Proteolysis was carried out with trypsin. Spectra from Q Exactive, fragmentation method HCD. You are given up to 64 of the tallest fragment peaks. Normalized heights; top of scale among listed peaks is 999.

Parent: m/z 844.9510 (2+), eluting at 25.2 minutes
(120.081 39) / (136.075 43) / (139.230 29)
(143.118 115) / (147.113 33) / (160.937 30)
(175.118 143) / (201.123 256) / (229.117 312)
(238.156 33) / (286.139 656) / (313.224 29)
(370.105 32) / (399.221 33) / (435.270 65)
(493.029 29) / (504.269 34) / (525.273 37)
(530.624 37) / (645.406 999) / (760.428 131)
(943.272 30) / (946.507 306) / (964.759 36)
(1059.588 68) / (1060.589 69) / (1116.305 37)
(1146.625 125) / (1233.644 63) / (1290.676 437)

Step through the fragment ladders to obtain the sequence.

A precursor at m/z 844.9510 with charge 2+ means a neutral mass of 1687.887 Da.

y series (read from the C-terminus; start 19.018, water plus a proton):
y1 175.118: +156.100 = R
y3 435.270: +260.152 = a gap that could be F + L/I
y5 645.406: +210.136 = a gap that could be L/I + P
y6 760.428: +115.022 = D
y7 946.507: +186.079 = W
y8 1059.588: +113.081 = L/I
y9 1146.625: +87.037 = S
y10 1233.644: +87.019 = S
y11 1290.676: +57.032 = G
Gap between the last y ion and the whole peptide (MH+): 398.22 = a gap, not read here

b ions in order from the N-terminus, measured from a proton (1.007):
b2 229.117: +228.110 = a gap that could be D + L/I, or E + V, or M + P
b3 286.139: +57.022 = G
b4 399.221: +113.082 = L/I

From these steps alone: [228.110 Da]GLGSSLWD[210.136 Da][260.152 Da]R. Any L could be I.

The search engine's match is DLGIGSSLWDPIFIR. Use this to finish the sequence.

228.110 Da is DL, whose residues add up to 228.111.
210.136 Da is PI, whose residues add up to 210.137.
260.152 Da is FI, whose residues add up to 260.152.
Its calculated mass is 1687.893 Da, and the precursor gives 1687.887.

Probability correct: 99%
Labelled peaks:
- imm(F), 120.081
- y1, 175.118
- a2, 201.123
- b2, 229.117
- b3, 286.139
- b4, 399.221
- y3, 435.270
- y5, 645.406
- y6, 760.428
- y7, 946.507
- y8, 1059.588
- y8 isotope, 1060.589
- y9, 1146.625
- y10, 1233.644
- y11, 1290.676